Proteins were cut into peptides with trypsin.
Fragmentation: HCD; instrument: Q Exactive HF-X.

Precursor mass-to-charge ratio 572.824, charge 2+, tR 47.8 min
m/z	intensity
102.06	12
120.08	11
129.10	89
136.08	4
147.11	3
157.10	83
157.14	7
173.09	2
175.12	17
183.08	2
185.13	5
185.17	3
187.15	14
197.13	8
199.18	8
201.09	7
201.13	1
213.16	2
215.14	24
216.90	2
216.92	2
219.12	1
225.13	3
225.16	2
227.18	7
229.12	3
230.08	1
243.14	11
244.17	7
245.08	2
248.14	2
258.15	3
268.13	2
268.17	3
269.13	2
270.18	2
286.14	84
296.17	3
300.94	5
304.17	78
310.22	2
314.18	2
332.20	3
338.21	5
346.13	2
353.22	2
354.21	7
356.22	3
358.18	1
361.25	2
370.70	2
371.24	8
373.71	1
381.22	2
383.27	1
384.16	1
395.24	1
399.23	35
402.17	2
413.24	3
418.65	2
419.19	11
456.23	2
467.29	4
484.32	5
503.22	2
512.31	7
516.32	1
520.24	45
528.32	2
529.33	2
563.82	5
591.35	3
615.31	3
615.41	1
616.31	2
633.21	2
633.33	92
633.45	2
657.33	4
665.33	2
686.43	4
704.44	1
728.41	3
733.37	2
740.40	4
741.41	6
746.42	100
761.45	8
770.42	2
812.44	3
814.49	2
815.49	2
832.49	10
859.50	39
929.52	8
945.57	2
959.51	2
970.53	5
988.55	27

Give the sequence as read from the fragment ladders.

Precursor neutral mass is 1143.633 Da (m/z 572.824, charge state 2+).

y ions: C-terminus first, starting mass water plus a proton (19.018):
y1 175.12: +156.10 = R
y2 304.17: +129.05 = E
y3 419.19: +115.02 = D
y4 520.24: +101.05 = T
y5 633.33: +113.09 = L/I
y6 746.42: +113.09 = L/I
y7 859.50: +113.08 = L/I
y8 988.55: +129.05 = E
From the last y ion to the intact peptide (MH+): 156.09 = a gap, perhaps R, or G + V

b-ion ladder, read starting at the N-terminus, from a single proton (1.007):
b? 157.10: +156.09 = a gap, perhaps R, or G + V
b? 286.14: +129.04 = E
b? 399.23: +113.09 = L/I
b? 512.31: +113.08 = L/I

Partial sequence: (156.09 Da)ELLLTDER. Leu and Ile weigh the same, so both are written L.

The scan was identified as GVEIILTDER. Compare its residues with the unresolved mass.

156.09: GV, 156.090 by calculation
Total: 1143.614 Da calculated, 1143.633 Da from the precursor.

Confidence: confident
Assignments:
mz,ion
102.06,immonium E
129.10,a2
157.10,b2
175.12,y1
187.15,internal-LT-CO
197.13,internal-LT-H2O
199.18,internal-II-CO
201.13,internal-VE-CO
215.14,internal-LT
225.13,internal-EI-H2O
227.18,internal-II
229.12,internal-VE
243.14,internal-EI
245.08,internal-DE
258.15,a3
268.13,b3-H2O
286.14,b3
304.17,y2
338.21,internal-EII-H2O
346.13,internal-TDE
356.22,internal-EII
373.71,y6²⁺
381.22,b4-H2O
399.23,b4
402.17,y3-NH3
419.19,y3
484.32,a5
503.22,y4-NH3
512.31,b5
520.24,y4
563.82,parent-H2O²⁺
615.31,y5-H2O
616.31,y5-NH3
633.33,y5
728.41,y6-H2O
746.42,y6
859.50,y7
970.53,y8-H2O
988.55,y8
Probable second peptide in the scan: EAIAGLTETLK [z=2] - y1 147.11, b2 201.09, b3 314.18, y3 361.25, y5 591.35, y7 761.45, y8 832.49, y9 945.57